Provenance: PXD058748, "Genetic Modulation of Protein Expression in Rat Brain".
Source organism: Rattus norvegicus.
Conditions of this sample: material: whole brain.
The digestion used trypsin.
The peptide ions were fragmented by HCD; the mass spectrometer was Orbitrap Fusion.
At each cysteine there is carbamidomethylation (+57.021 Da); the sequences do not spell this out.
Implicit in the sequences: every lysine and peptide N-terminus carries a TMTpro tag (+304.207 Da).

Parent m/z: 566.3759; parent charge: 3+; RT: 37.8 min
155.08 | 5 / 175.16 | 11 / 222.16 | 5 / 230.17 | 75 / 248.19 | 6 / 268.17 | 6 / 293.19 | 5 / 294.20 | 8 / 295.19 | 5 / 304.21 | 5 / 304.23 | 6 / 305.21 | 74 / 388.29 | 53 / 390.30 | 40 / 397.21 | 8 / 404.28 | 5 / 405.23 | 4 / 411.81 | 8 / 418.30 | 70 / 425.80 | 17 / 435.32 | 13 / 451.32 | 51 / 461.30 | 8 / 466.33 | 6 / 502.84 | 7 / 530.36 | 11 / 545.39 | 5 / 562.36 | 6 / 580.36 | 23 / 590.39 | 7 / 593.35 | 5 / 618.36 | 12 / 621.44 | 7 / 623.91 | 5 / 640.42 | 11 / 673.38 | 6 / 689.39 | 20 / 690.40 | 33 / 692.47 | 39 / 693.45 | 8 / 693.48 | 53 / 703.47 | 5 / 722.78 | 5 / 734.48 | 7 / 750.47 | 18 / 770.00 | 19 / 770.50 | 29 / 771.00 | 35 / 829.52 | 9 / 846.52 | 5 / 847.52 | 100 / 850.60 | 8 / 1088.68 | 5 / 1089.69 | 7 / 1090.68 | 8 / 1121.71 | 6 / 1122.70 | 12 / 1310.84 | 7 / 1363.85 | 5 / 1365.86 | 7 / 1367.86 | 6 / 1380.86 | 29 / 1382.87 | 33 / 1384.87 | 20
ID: LKPGLEK, 0.99
Modifications: only the fixed ones | Formula: C60[13C]21H140N12[15N]6O19 | Monoisotopic mass: 1696.1069 Da | Precursor mass error: -0.6 ppm | Stretches of unproven order: none
Peak labels:
268.17 int(PGL)
305.21 whole tag
390.30 a1
397.21 int(PGLE)
418.30 b1
425.80 b2 2+
451.32 y1
502.84 b4 2+
562.36 y2-H2O
580.36 y2
623.91 b6 2+
640.42 y6 2+
693.45 y3
750.47 y4
829.52 y5-H2O
847.52 y5
850.60 b2